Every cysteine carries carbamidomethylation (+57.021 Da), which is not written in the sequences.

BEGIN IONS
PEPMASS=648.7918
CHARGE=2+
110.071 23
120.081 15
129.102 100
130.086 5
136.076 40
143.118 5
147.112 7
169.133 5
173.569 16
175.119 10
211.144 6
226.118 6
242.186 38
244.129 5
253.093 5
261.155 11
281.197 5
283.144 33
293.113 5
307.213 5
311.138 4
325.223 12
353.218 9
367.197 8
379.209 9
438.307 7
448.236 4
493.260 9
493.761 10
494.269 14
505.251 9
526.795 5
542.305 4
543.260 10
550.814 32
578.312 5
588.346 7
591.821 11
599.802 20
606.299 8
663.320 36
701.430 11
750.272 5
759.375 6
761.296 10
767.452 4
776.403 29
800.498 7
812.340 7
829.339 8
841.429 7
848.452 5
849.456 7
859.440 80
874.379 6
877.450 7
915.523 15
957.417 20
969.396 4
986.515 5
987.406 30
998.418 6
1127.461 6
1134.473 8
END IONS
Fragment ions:
imm F	120.081
y1+	175.119
b2+	242.186
y5-H2O++	293.113
b3-H3PO4+	325.223
y3+	379.209
b4-H3PO4+	438.307
y5-H3PO4+	505.251
y10-H3PO4++	543.260
precursor-H3PO4++	599.802
y6-H3PO4+	606.299
y7-H3PO4+	663.320
y7+	761.296
y8-H3PO4+	776.403
y8+	874.379
y9-H3PO4+	957.417
Candidates, best first:
1. IKT(ph)LGTGS(ph)FGR - probable, 95%
Modified residues: phosphorylation on T3 and phosphorylation on S8
Elemental formula: C50H87N15O21P2
Explained intensity: 28%
Backbone bonds with an ion: 5 of 10
Neutral mass: 1295.569 Da
Order not fixed by the main ion series: I1-K2, G5-S8, F9-G10

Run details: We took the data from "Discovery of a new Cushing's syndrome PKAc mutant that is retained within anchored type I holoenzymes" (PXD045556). The study covers Escherichia coli and Homo sapiens. Sample conditions: material: purified recombinant PKA catalytic subunit; genotype: PKAc W196G; method: nano-LC C18, Orbitrap Fusion, HCD DDA.